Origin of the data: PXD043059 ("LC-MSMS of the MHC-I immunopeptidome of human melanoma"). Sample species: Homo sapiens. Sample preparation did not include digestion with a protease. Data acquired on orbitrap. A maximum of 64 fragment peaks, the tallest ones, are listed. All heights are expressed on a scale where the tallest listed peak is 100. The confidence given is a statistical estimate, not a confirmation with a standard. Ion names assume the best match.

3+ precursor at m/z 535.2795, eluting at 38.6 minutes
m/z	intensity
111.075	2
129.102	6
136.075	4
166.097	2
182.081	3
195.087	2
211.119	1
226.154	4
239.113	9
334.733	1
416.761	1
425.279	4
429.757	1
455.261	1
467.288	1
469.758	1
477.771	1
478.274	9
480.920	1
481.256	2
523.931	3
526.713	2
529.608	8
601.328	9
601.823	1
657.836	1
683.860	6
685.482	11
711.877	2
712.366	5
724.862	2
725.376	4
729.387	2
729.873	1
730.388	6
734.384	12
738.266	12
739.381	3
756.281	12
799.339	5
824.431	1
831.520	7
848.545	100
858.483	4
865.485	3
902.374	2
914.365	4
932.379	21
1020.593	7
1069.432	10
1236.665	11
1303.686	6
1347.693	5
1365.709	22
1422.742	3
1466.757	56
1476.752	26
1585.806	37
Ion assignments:
182.081 → y1 +Y
848.545 → y6
1020.593 → y8 +GD
1236.665 → y10 +SE
1365.709 → y11 +E
1466.757 → y12 +T
239.113 → b2 +HT
756.281 → b7
1422.742 → b12
711.877 → b12++
831.520 → y6-NH3
1347.693 → y11-H2O
738.266 → b7-H2O
211.119 → a2
136.075 → Imm-Y
ID: HTESEGDLRRKLY
How sure: 0.99
Formula: C68H110N22O23
Intensity explained: 52%
Backbone bonds with an ion: 6 of 12
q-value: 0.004
Source protein: BLOC-3 complex member HPS1 (HPS1, Q92902)
Protein positions: 98-110
Taxon: Homo sapiens